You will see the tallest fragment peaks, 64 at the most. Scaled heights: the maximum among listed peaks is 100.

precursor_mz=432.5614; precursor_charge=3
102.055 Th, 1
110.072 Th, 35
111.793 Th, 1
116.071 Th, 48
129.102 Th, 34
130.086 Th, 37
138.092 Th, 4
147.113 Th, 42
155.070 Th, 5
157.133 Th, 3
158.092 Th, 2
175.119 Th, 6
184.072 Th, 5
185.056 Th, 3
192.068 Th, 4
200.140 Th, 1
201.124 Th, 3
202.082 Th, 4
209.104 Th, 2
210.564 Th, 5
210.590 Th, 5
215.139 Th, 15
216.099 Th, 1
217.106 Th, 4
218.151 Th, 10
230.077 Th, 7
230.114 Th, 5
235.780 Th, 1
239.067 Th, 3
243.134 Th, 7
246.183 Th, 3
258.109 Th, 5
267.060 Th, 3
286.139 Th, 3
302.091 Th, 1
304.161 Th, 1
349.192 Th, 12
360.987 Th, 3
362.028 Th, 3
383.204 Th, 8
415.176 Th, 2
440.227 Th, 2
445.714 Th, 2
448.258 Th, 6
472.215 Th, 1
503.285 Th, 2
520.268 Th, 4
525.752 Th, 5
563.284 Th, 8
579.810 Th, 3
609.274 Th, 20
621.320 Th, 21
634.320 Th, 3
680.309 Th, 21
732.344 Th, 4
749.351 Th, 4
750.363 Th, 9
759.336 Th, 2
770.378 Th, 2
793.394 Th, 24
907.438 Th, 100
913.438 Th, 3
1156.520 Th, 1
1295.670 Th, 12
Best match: HAREDAINE[Methyl]VK
Conf.: 0.90
Modifications: methylation on E9 | Chemical formula: C54H90N18O19 | Calculated mass: 1294.6630 Da | Mass error: -0.5 ppm | Bonds covered: 8 of 10 | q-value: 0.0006 | Organism: Bacillus subtilis | Observed mass: 1294.662 Da
Peak identities: 147.11: y1; 246.18: y2; 503.29: y4; 579.81: y10++; 209.10: b2; 609.27: b5; 680.31: b6; 793.39: b7; 907.44: b8; 525.75: b9++; 129.10: y1-H2O; 130.09: y1-NH3; 445.71: b8-NH3++; 1295.67: precursor; 215.14: internal E[Methyl]V-CO; 230.11: internal NE[Methyl]-CO; 243.13: internal E[Methyl]V; 258.11: internal NE[Methyl]; 472.22: internal ARED; 102.06: Imm-E; 110.07: Imm-H

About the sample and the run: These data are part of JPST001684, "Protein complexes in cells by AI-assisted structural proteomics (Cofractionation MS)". This sample is of Bacillus subtilis subsp. subtilis str. 168 origin. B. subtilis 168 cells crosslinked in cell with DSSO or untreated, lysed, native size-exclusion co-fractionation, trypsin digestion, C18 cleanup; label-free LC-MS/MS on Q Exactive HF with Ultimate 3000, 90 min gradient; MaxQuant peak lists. Sample conditions: strain: 168. The peptides result from digestion with trypsin.